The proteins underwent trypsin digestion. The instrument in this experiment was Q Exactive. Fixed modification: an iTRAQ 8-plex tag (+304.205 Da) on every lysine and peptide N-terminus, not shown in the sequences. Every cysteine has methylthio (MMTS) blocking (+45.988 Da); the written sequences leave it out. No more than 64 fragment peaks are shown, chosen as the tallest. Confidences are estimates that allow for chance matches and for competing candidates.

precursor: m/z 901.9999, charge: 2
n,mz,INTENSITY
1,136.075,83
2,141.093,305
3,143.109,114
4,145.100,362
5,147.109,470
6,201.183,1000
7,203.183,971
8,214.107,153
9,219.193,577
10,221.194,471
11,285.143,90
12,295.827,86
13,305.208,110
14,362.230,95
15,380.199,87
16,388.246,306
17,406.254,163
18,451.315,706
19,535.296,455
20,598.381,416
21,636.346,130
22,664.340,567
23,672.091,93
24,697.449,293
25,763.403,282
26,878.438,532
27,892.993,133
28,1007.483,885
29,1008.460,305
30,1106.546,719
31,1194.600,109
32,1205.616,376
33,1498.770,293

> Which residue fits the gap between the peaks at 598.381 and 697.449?
Subtraction gives 99.068, which matches the residue mass of valine (V) (99.068).

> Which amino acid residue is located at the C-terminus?
Lysine, written K.

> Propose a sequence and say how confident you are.
1) TEEVDEVVFK (99%)

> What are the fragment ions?
b6 1007.483; b7 1106.546; y1 451.315; b3 664.340; b5 878.438; b2 535.296; y2 598.381; b8 1205.616; y3 697.449; b4 763.403; b1 406.254; p-H2O²⁺ 892.993; a3 636.346; intact tag 305.208

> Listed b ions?
b1, b2, b3, b4, b5, b6, b7 and b8.